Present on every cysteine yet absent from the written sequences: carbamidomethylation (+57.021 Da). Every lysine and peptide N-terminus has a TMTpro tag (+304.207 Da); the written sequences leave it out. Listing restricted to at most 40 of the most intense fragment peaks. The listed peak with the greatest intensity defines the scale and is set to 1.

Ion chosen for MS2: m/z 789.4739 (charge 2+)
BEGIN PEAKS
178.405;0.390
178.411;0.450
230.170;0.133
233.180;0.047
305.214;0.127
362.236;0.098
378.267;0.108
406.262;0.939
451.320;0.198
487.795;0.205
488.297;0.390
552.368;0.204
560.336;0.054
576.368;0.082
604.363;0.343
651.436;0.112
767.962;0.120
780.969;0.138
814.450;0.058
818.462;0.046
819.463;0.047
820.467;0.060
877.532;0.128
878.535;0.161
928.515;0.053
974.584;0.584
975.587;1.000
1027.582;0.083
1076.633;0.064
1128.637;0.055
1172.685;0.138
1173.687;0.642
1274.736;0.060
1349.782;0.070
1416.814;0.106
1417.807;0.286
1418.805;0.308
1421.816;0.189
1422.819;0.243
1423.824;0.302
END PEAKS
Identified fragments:
451.320: y1+ +K
552.368: y2+ +T
651.436: y3+ +V
877.532: y5+ +PE
974.584: y6+ +P
487.795: y6++
1172.685: y8+ +PT
406.262: b1+ +T
604.363: b3+ +PT
378.267: a1+
576.368: a3+
305.214: tag ion
Top candidate: TPTPPEVTK
Certainty: high
Also possible: -
Calculated mass: 1576.9322 Da
Intensity explained: 36%
Bonds covered: 6 of 8
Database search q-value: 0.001
From protein: Spindle and kinetochore-associated protein 3 (SKA3, Q8IX90)
Residues: 358-366
Species: Homo sapiens
Order not fixed by the main ion series: P2-T3, P5-E6

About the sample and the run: This one is from Homo sapiens. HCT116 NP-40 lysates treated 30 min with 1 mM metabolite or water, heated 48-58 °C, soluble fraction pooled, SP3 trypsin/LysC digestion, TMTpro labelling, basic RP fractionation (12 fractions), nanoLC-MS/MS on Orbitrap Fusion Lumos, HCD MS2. Conditions of this sample: strain: HCT116; material: cell lysate; extract: soluble fraction after 48-58 °C heat gradient; multiplexed treatments: water control, O-acetyl-ADP-ribose, ADP-ribose, nicotinamide, NAD, AMP (1 mM each). Digestion was done with trypsin. Recorded with HCD fragmentation (instrument: Orbitrap Fusion Lumos).